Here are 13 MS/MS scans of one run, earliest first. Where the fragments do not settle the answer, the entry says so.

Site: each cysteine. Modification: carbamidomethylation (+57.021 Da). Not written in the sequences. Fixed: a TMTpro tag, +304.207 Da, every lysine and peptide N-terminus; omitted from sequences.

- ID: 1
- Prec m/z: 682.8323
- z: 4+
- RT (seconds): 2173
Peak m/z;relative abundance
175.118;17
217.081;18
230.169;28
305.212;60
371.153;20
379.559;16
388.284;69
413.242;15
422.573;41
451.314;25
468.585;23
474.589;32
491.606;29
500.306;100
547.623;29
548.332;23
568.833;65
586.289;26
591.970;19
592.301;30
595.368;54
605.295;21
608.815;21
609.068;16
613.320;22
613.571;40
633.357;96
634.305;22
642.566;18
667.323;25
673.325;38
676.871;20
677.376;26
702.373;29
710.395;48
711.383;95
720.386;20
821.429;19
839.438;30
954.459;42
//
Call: KFDHESS[Phospho]PGTDEDKSG
Assignment confidence: 95%
Assigned peaks: int. ES 217.081; intact tag 305.212; int. PGTD 371.153; b4+++ 379.559; b5+++ 422.573; b3++ 500.306; int. DK 548.332; b4++ 568.833; y3 595.368; y9++ 605.295; b5++ 633.357; b6++ 676.871; int. EDK 677.376; y4 710.395; b7-H3PO4++ 711.383; y5-H2O 821.429; y5 839.438; y6 954.459

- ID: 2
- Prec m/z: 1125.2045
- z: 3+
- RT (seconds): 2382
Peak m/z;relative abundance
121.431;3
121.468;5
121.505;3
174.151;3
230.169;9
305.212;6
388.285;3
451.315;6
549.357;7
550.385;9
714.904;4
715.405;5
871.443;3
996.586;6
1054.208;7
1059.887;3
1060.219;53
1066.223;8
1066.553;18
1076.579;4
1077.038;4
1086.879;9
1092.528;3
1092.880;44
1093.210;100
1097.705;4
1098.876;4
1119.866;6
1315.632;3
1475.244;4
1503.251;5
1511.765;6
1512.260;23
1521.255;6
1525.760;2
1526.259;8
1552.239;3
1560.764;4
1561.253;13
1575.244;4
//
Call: SGKNS[Phospho]QEDS[Phospho]EDSEDKDVK
Assignment confidence: 55%
Other contenders: S[Phospho]GKNSQEDS[Phospho]EDSEDKDVK [25%]
Assigned peaks under the best match: intact tag 305.212; y1 451.315; y4++ 549.357; y2 550.385; y7++ 714.904; y7++ 13C 715.405; y10-H3PO4++ 871.443; y4 1097.705

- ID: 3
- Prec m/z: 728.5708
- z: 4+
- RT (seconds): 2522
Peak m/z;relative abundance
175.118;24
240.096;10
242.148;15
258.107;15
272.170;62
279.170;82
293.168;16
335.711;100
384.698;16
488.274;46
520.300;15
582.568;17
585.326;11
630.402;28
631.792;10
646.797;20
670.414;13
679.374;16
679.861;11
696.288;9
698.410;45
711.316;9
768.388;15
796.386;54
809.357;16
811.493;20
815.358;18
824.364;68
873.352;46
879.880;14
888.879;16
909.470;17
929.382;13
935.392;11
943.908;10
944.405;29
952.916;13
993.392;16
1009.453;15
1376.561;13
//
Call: GGS[Phospho]PIIQEPEEPSEHREESS[Phospho]PR
Assignment confidence: 70%
Other contenders: GGS[Phospho]PIIQEPEEPSEHREES[Phospho]SPR [10%]; GGS[Phospho]PIIQEPEEPS[Phospho]EHREESSPR [5%]
Protein's organism: Homo sapiens
Assigned peaks under the best match: y1 175.118; int. QE-H2O 240.096; int. IQ 242.148; int. QE 258.107; y2 272.170; b3-H3PO4 488.274; y14+++ 582.568; b4-H3PO4 585.326; y11-H3PO4++ 646.797; b5-H3PO4 698.410; y12-H3PO4++ 711.316; a5 768.388; b5 796.386; b6-H3PO4 811.493; y14-H3PO4++ 824.364; y14++ 873.352; y15-H3PO4++ 888.879; b6 909.470; y16-H3PO4++ 952.916; y16-NH3++ 993.392; y17-H3PO4++ 1009.453

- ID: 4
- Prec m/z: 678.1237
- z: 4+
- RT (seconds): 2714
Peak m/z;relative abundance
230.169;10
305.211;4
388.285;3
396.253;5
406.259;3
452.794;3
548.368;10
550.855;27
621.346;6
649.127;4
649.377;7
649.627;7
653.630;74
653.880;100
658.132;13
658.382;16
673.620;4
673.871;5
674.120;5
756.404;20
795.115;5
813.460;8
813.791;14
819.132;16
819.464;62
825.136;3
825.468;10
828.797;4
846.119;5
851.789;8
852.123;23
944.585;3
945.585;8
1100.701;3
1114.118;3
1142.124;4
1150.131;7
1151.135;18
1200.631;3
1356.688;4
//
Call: TNTMNGSKS[Phospho]PVISRPK
Assignment confidence: 80%
Other contenders: TNTMNGS[Phospho]KSPVISRPK [10%]
Protein's organism: Bos taurus
Assigned peaks under the best match: intact tag 305.211; y4++ 396.253; b1 406.259; y5++ 452.794; y2 548.368; y7++ 550.855; b3 621.346; p-H3PO4++++ 653.630; p-H3PO4++++ 13C 653.880; p-H2O++++ 673.620; p-NH3++++ 673.871; p-NH3++++ 13C 674.120; b9-H3PO4++ 756.404; y7 1100.701

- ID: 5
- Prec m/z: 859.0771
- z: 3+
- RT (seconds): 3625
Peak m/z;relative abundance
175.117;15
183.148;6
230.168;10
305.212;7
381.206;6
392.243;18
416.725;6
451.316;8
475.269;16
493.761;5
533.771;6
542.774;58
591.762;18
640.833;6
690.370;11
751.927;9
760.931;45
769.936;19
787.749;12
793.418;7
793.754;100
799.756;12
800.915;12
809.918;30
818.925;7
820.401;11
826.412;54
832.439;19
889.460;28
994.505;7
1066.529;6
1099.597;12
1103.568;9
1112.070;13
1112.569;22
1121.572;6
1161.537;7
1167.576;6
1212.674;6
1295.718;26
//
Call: SPSGGAAGPLLT[Phospho]PS[Phospho]QSLDGSRR
Assignment confidence: 55%
Other contenders: SPSGGAAGPLLT[Phospho]PSQS[Phospho]LDGSRR [35%]
Assigned peaks under the best match: y1 175.117; intact tag 305.212; b1 392.243; y4 475.269; y10-H3PO4++ 542.774; y10++ 591.762; b5 690.370; p-H3PO4+++ 826.412; b7 832.439; b8 889.460; b10 1099.597; b11 1212.674; b12-H3PO4 1295.718

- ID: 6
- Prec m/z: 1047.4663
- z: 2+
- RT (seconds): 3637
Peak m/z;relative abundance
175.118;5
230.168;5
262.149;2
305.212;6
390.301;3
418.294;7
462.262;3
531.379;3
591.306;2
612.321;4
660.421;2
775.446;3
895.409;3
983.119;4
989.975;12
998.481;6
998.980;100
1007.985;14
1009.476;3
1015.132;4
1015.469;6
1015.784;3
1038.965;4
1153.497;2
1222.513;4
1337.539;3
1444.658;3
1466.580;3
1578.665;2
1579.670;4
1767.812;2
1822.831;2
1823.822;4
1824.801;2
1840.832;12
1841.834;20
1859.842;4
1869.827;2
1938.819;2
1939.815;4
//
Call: LLEDS[Phospho]EESSEETVSR
Assignment confidence: 50%
Other contenders: LLEDSEES[Phospho]SEETVSR [25%]; LLEDSEESS[Phospho]EETVSR [20%]
Protein's organism: Homo sapiens
Assigned peaks under the best match: y1 175.118; y2 262.149; intact tag 305.212; a1 390.301; b1 418.294; y4 462.262; b2 531.379; y5 591.306; b3 660.421; b4 775.446; p-H3PO4++ 998.481; p-NH3++ 1038.965; y14-H3PO4 1578.665; y14-H3PO4 13C 1579.670

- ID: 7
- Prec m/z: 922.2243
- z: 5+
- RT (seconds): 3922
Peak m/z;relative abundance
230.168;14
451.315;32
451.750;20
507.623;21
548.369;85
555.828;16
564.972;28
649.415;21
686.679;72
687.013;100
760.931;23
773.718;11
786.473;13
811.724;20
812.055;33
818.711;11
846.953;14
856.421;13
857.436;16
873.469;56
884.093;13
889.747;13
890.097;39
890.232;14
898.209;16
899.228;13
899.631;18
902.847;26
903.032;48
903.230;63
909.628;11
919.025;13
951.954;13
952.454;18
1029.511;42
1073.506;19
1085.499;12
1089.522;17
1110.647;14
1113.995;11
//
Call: TRQPDAKDGDSYDPYDFS[Phospho]DTEEEM[Oxidation]PQVHTPK
Assignment confidence: 50%
Other contenders: TRQPDAKDGDSYDPYDFSDT[Phospho]EEEM[Oxidation]PQVHTPK [20%]; TRQPDAKDGDSYDPY[Phospho]DFSDTEEEM[Oxidation]PQVHTPK [15%]
Protein's organism: Homo sapiens
Assigned peaks under the best match: y1 451.315; b5++ 451.750; b8+++ 507.623; y2 548.369; y7++ 555.828; b10+++ 564.972; y3 649.415; b13+++ 686.679; b13+++ 13C 687.013; b8++ 760.931; y4 786.473; b16+++ 811.724; b16+++ 13C 812.055; b10++ 846.953; b13++ 1029.511; y7 1110.647

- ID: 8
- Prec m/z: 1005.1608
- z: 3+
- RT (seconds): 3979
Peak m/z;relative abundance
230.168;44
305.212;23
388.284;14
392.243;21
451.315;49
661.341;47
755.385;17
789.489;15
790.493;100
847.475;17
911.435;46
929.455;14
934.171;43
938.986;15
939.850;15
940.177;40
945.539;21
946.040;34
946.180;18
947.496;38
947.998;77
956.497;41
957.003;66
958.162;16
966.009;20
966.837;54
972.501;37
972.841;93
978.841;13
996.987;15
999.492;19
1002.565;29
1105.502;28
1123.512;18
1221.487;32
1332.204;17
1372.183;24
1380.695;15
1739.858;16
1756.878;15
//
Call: SAES[Phospho]PTS[Phospho]PVTSETGSTFKK
Assignment confidence: 85%
Protein's organism: Homo sapiens
Assigned peaks: intact tag 305.212; b1 392.243; y1 451.315; b4-H3PO4 661.341; y10++ 847.475; y12++ 945.539; y12++ 13C 946.040; p-H3PO4+++ 972.501; p-H3PO4+++ 13C 972.841; p-NH3+++ 999.492

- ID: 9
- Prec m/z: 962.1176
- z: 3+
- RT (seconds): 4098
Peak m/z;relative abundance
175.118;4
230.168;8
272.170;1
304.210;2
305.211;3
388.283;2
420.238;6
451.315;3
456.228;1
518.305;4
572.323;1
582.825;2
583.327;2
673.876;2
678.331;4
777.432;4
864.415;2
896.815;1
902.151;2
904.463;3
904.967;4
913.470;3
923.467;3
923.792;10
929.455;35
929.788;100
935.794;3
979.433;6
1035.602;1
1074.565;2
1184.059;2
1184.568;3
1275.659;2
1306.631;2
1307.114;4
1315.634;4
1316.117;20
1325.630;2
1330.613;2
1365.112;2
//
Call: DSGNWDTSGSELS[Phospho]EGELEKR
Assignment confidence: 70%
Other contenders: DSGNWDTS[Phospho]GSELSEGELEKR [10%]; DSGNWDTSGS[Phospho]ELSEGELEKR [5%]
Assigned peaks under the best match: y1 175.118; y2++ 304.210; intact tag 305.211; b1 420.238; y6++ 518.305; y7++ 582.825; y7++ 13C 583.327; y9-H3PO4++ 673.876; b4 678.331; b5 864.415; y14-H3PO4++ 904.463; y14-H3PO4++ 13C 904.967; p-H3PO4+++ 929.455; p-H3PO4+++ 13C 929.788; b6 979.433; y6 1035.602; y19-H3PO4++ 1184.059; y19-H3PO4++ 13C 1184.568; b19-H3PO4++ 1306.631

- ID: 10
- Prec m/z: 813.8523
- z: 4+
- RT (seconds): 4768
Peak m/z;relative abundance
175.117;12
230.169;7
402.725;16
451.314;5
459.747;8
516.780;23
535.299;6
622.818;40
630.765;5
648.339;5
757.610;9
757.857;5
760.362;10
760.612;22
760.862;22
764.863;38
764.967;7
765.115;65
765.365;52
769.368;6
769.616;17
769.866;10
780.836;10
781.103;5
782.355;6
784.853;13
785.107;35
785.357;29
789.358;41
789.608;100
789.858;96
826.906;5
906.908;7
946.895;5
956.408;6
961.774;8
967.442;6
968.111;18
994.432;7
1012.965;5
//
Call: TEARSS[Phospho]DEENGPPSS[Phospho]PDLDRIAASMR
Assignment confidence: 50%
Other contenders: TEARS[Phospho]SDEENGPPSS[Phospho]PDLDRIAASMR [25%]
Assigned peaks under the best match: y1 175.117; y7++ 402.725; b6-H3PO4++ 459.747; y9++ 516.780; b2 535.299; y11++ 622.818; b8++ 630.765; y6 648.339; p-H3PO4++++ 789.358; p-H3PO4++++ 13C 789.608; p-H3PO4++++ 13C2 789.858

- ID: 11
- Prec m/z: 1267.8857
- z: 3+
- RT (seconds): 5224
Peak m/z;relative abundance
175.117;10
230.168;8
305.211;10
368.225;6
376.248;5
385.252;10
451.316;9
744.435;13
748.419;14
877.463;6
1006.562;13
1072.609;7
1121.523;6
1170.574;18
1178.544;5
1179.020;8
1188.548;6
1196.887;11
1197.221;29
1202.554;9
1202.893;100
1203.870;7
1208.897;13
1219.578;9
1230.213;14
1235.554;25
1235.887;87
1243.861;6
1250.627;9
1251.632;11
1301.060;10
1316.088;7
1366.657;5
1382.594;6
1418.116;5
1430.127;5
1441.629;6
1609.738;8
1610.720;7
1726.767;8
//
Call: ARTDEVPAGGS[Phospho]RS[Phospho]EAEDEDDEDYVPYVPLR
Assignment confidence: 90%
Protein's organism: Homo sapiens
Assigned peaks: y1 175.117; intact tag 305.211; y3-NH3 368.225; b1 376.248; y3 385.252; y6 744.435; b4 748.419; b5 877.463; y8 1006.562; y10 1250.627; y10 13C 1251.632; y13 1609.738

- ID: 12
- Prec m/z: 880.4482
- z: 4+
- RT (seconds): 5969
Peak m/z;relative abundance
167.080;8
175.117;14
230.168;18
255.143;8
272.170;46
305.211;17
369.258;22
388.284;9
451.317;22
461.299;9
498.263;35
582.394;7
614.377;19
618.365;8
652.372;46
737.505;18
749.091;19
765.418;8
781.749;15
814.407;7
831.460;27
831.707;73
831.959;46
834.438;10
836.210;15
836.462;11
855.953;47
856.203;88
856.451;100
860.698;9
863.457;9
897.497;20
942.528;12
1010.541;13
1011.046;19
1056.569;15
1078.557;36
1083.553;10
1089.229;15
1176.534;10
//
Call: KPSPSES[Phospho]PEPWKPFPAVS[Phospho]PEPR
Assignment confidence: 70%
Other contenders: KPS[Phospho]PSESPEPWKPFPAVS[Phospho]PEPR [10%]; KPSPS[Phospho]ESPEPWKPFPAVS[Phospho]PEPR [10%]
Protein's organism: Homo sapiens
Assigned peaks under the best match: y1 175.117; y2-NH3 255.143; y2 272.170; intact tag 305.211; b1++ 369.258; b3++ 461.299; y4 498.263; b7-H3PO4++ 652.372; b1 737.505; b9-H3PO4++ 765.418; b12+++ 781.749; b9++ 814.407; y8-H3PO4 834.438; p-H3PO4++++ 855.953; p-H3PO4++++ 13C 856.203; p-H3PO4++++ 13C2 856.451; y13-H3PO4++ 897.497; int. PEPWK 942.528; y15-H3PO4++ 1010.541; y15-H3PO4++ 13C 1011.046; y10-H3PO4 1078.557; y10 1176.534

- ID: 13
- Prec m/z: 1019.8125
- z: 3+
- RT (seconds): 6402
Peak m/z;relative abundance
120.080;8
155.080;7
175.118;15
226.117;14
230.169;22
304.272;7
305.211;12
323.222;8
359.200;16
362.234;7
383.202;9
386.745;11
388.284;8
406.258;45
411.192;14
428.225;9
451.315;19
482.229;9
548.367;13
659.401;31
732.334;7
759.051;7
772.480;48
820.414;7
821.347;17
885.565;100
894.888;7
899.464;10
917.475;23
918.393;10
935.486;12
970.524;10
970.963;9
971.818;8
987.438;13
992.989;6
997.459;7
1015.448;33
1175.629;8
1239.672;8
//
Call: TPGVLLPGAGGAAGFGM[Oxidation]TS[Phospho]PPPPTS[Phospho]PSR
Assignment confidence: 80%
Other contenders: TPGVLLPGAGGAAGFGM[Oxidation]T[Phospho]SPPPPTS[Phospho]PSR [5%]
Assigned peaks under the best match: immonium F 120.080; int. PG 155.080; y1 175.118; int. PGA 226.117; intact tag 305.211; y3 359.200; b1 406.258; int. PGAGGA 411.192; y4-H3PO4 428.225; b4 659.401; b5 772.480; y8-H3PO4 820.414; y7 821.347; b6 885.565; y9-H3PO4 917.475; y8 918.393; y9 1015.448

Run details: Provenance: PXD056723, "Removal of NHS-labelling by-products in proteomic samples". The study's record names Homo sapiens and Bos taurus. The study develops a post-labelling treatment to reverse over-labelling of serine, threonine and tyrosine residues by NHS-ester isobaric (TMT) reagents, aiming to improve identification and quantitation. A BSA/casein digest was treated with methanol, ammonium hydroxide, hydroxylamine or methylamine, and TMTpro-labelled Expi293 human cell peptides were quenched with Tris, hydroxylamine or methylamine, then pooled and phospho-enriched to test compatibility with phosphopeptides. Tryptic digests labelled with TMTpro, quenched/treated with Tris, hydroxylamine or methylamine (or methanol, ammonium hydroxide for protein mix, 3 h); channels pooled and phosphopeptides enriched with magnetic Zr IMAC beads; LC-MS/MS on Orbitrap Ascend. Sample details: strain: Expi293; material: cell line tryptic peptides; treatment: pooled quench conditions; extract: phosphopeptide enriched (Zr IMAC); pooled channels: Tris, hydroxylamine, methylamine quench. The protease used was trypsin. Spectra from Orbitrap Ascend, fragmentation method HCD.